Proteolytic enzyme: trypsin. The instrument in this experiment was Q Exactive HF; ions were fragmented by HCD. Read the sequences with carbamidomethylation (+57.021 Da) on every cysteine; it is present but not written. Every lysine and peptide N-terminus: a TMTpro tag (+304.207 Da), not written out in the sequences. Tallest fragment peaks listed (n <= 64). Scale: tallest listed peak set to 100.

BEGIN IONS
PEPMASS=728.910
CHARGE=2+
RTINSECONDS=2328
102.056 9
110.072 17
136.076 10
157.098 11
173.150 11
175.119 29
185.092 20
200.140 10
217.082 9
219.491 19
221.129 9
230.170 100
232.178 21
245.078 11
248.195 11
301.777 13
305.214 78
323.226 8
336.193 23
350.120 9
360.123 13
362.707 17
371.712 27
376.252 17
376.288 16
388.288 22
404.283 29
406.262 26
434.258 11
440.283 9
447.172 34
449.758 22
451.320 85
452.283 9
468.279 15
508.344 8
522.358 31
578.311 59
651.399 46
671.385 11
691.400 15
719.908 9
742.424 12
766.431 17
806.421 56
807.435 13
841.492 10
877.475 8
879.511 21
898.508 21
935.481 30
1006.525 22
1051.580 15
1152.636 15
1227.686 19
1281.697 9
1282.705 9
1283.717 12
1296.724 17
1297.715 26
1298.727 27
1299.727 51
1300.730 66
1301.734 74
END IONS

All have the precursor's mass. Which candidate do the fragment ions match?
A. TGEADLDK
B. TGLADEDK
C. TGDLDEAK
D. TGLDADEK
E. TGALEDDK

C, i.e. TGDLDEAK. b and y ions matched: 3 for A, 3 for B, 9 for C, 6 for D and 3 for E.

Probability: 99%
Fragment assignments: 102.06 = E immonium, 305.21 = whole tag, 406.26 = b1, 451.32 = y1, 522.36 = y2, 578.31 = b3, 651.40 = y3, 691.40 = b4, 719.91 = parent-H2O^2, 766.43 = y4, 806.42 = b5, 879.51 = y5